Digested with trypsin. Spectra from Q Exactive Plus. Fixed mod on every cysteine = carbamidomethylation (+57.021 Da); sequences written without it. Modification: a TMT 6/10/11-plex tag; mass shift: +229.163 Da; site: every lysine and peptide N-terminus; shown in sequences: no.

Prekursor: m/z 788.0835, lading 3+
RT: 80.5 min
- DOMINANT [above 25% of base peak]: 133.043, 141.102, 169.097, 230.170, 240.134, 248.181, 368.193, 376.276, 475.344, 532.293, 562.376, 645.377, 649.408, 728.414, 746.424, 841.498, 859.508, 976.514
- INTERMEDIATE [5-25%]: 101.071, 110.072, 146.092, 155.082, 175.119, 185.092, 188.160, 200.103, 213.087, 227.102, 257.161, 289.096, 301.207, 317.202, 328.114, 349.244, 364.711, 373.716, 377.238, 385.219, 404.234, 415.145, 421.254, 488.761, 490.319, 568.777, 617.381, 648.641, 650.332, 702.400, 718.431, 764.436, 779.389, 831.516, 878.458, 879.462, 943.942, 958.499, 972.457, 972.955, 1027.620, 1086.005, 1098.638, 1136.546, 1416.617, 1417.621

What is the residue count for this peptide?
Number of residues: 18.

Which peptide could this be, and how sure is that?
SSQLTLPAAQCPDDSSVK - very high

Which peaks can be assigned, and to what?
y1 376.28, y2 475.34, y3 562.38, y4 649.41, y5 764.44, y6 879.46, y7 976.51, y7^2 488.76, y8 1136.55, y8^2 568.78, b1 317.20, b2 404.23, b3 532.29, b4 645.38, b5 746.42, b6 859.51, b9 1098.64, y5-H2O^2 373.72, y7-H2O 958.50, b5-H2O 728.41, b6-H2O 841.50, a4 617.38, a5 718.43, a6 831.52, int PA-CO 141.10, int PA 169.10, int PD-CO 185.09, int AQ 200.10, int PD 213.09, int PAA 240.13, int QC 289.10, int PDD 328.11, int PAAQ 368.19, int PDDS 415.15, imm(Q) 101.07, imm(C(cam)) 133.04, whole tag 230.17

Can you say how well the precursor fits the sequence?
The mass error is +1.5 ppm, as the calculated m/z is 788.0823.